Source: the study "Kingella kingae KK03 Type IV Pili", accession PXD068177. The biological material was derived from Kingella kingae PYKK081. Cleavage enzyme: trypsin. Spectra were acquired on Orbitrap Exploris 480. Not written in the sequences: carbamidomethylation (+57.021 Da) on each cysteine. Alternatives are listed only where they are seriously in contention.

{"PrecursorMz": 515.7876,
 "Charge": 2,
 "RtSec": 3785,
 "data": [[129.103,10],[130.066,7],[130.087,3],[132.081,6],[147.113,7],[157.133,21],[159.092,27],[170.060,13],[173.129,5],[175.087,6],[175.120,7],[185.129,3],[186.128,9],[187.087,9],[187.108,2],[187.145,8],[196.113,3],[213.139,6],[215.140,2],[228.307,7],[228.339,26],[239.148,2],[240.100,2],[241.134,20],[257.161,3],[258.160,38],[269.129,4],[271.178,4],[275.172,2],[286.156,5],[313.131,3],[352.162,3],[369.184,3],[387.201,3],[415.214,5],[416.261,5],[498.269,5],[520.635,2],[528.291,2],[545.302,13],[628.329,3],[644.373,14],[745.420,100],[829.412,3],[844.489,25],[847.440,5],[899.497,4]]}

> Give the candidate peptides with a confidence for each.
WVTVEQIR
Confidence: confident

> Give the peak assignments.
m/z 745.420: y6
m/z 258.160: a2
m/z 159.092: Imm-W
m/z 844.489: y7
m/z 644.373: y5
m/z 545.302: y4
m/z 175.120: y1
m/z 286.156: b2
m/z 416.261: y3
m/z 271.178: y2-NH3
m/z 387.201: b3

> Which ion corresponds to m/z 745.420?
The ion y6 accounts for m/z 745.420: the last 6 residues (TVEQIR), charge 1+.

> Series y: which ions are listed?
y1, y3, y4, y5, y6 and y7.